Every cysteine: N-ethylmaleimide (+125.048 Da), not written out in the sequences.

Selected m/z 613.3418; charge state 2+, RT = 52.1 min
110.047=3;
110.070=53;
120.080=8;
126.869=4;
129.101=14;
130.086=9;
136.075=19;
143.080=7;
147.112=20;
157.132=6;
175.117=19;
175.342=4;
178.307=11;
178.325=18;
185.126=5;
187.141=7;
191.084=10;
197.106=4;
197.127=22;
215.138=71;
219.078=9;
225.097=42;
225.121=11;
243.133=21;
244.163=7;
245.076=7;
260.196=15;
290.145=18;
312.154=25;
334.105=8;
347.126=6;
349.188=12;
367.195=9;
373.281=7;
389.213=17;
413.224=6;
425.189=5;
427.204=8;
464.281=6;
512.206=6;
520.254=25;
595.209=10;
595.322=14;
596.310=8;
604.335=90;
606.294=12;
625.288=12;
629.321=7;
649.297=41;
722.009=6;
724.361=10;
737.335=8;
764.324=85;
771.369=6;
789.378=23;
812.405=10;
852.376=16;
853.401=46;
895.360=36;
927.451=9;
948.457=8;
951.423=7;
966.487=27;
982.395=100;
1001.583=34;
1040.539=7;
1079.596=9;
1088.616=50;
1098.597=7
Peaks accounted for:
imm(H) 110.070
y1-H2O 129.101
y1-NH3 130.086
y1 147.112
a2 197.106
b2 225.097
y2 260.196
y3 373.281
b8²⁺ 427.204
b5 512.206
p-H2O²⁺ 604.335
b6 625.288
b7 724.361
b8 853.401
b9 966.487
y9 1001.583
y10 1088.616
Peptide candidates:
- HSSAELVEIIK (prob. 99%)
PTMs: none; Elemental formula: C54H92N14O18; Calculated mass: 1224.6714 Da; Error: -1.9 ppm; Backbone bonds with an ion: 8 of 10; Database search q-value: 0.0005; Protein match: S-adenosylmethionine synthase (B0I71DRAFT_135352, A0A1D8N7S8); Residues: 331-341; Neutral mass: 1224.669 Da; Residues the ladder does not order: S3-E5

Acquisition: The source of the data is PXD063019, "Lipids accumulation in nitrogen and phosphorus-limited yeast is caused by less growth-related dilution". Species listed for the study: Yarrowia lipolytica and Rhodotorula toruloides. Recorded for this sample: strain: IFO0880; material: cells; method: label-free data-dependent acquisition, Orbitrap Fusion Lumos. Peptides were generated by digestion with trypsin. Fragmentation method: HCD.